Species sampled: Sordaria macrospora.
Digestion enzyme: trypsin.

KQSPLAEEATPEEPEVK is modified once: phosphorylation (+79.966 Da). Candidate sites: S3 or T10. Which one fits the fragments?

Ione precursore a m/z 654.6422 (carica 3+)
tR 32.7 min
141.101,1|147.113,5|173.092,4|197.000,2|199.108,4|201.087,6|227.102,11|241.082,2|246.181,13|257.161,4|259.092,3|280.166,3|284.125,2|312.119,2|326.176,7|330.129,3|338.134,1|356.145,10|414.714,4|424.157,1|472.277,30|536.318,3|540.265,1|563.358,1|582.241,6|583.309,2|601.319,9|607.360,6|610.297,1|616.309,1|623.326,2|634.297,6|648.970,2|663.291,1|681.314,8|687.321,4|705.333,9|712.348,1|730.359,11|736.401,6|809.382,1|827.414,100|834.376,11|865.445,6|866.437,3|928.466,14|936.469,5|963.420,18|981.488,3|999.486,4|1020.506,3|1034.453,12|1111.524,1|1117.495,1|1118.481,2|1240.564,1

Agreement with y8 at 928.466, b8 at 963.420 and b9 at 1034.453 is found for S3 but not for T10. Localized to S3: KQS(+79.97)PLAEEATPEEPEVK.

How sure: near certain, 98%
Assigned peaks: 147.113 -> y1 +K, 246.181 -> y2 +V, 472.277 -> y4 +PE, 601.319 -> y5 +E, 730.359 -> y6 +E, 827.414 -> y7 +P, 928.466 -> y8 +T, 257.161 -> b2 +KQ, 424.157 -> b3 +S(+79.97), 634.297 -> b5 +PL, 705.333 -> b6 +A, 834.376 -> b7 +E, 963.420 -> b8 +E, 1034.453 -> b9 +A, 583.309 -> y5-H2O, 712.348 -> y6-H2O, 981.488 -> y9-H2O, 1111.524 -> y10-NH3, 1240.564 -> y11-NH3, 536.318 -> b5-H3PO4, 607.360 -> b6-H3PO4, 687.321 -> b6-H2O, 736.401 -> b7-H3PO4, 865.445 -> b8-H3PO4, 1117.495 -> b10-H2O, 1118.481 -> b10-NH3, 648.970 -> p-NH3³⁺, 173.092 -> internal-AT, 199.108 -> internal-TP, 201.087 -> internal-AE, 227.102 -> internal-PE, 241.082 -> internal-EE-H2O, 259.092 -> internal-EE, 312.119 -> internal-AEE-H2O, 330.129 -> internal-AEE, 338.134 -> internal-PEE-H2O, 356.145 -> internal-PEE, 540.265 -> internal-PLAEE, 582.241 -> internal-PEEPE, 681.314 -> internal-PEEPEV